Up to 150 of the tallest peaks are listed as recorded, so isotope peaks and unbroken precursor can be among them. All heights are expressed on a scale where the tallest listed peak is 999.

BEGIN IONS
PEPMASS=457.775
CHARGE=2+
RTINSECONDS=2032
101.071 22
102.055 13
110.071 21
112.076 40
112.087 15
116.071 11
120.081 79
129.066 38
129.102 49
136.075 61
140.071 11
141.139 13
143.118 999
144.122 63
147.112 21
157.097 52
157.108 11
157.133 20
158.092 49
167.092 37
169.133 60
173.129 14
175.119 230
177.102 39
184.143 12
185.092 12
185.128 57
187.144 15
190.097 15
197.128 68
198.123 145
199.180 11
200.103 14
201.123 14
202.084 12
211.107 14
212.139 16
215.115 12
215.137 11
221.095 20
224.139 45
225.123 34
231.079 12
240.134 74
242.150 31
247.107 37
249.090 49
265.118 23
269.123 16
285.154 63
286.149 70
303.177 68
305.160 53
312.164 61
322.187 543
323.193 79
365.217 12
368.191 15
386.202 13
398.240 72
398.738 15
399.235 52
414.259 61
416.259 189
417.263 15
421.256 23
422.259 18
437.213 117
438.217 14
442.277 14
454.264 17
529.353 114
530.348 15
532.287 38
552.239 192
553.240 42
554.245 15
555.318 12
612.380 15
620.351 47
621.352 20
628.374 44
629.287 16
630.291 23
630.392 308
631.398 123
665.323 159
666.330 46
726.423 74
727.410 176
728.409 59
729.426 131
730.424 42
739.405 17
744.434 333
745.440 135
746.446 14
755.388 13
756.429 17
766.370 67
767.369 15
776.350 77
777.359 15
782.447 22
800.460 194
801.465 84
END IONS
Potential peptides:
  (+57.02)-LNTLLQR [0.90]
Formula: C39H71N13O12 | Bond coverage: 6 of 6 | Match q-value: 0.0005 | Source protein: Heterogeneous nuclear ribonucleoprotein U (Hnrnpu, Q8VEK3) | Location: 528-534 | Species: Mus musculus | Precursor neutral mass: 913.535 Da | Residues the ladder does not order: none
Fragment ions: imm(Q) 101.07; imm(R-NH3) 112.09; a1 143.12; a1+i 144.12; y1-H2O 157.11; y1-NH3 158.09; y1 175.12; int. TL-CO 187.14; int. TL-H2O 197.13; int. TL 215.14; int. LQ 242.15; b2 285.15; y2-NH3 286.15; y2 303.18; b3-H2O 368.19; b3 386.20; y3-NH3 399.24; y3 416.26; y3+i 417.26; y5 630.39; y5+i 631.40; y6-H2O 726.42; y6-NH3 727.41; y6-NH3+i 728.41; y6 744.43; y6+i 745.44; y6+2i 746.45

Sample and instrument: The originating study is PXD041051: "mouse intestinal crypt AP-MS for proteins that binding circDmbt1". Derived from Mus musculus. Sample conditions: material: intestinal crypt protein extract; treatment: control RNA probe pull-down; extract: biotin RNA probe pull-down eluate. Cleaved with trypsin. The instrument in this experiment was Q Exactive; ions were fragmented by HCD.